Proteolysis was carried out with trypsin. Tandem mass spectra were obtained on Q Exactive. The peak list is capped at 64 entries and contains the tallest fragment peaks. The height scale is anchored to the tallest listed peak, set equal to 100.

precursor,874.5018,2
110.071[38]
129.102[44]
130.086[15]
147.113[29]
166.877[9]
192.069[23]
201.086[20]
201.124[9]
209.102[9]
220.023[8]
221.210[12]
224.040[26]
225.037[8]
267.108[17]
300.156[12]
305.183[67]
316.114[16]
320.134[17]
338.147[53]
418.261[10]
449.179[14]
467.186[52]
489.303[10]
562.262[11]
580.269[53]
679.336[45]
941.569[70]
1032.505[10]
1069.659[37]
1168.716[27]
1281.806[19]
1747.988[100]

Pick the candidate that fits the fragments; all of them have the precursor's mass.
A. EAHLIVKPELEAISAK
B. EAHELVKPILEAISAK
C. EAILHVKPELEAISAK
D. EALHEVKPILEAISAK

Candidate B.

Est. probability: 99%
Assigned peaks: y1 at 147.113; y3 at 305.183; y4 at 418.261; y5 at 489.303; y9 at 941.569; y10 at 1069.659; y11 at 1168.716; y12 at 1281.806; b2 at 201.086; b3 at 338.147; b4 at 467.186; b5 at 580.269; b6 at 679.336; y1-18 at 129.102; y1-17 at 130.086; y2-17 at 201.124; b3-18 at 320.134; b4-18 at 449.179; b5-18 at 562.262; parent at 1747.988; int. AH at 209.102; int. HE at 267.108; immonium H at 110.071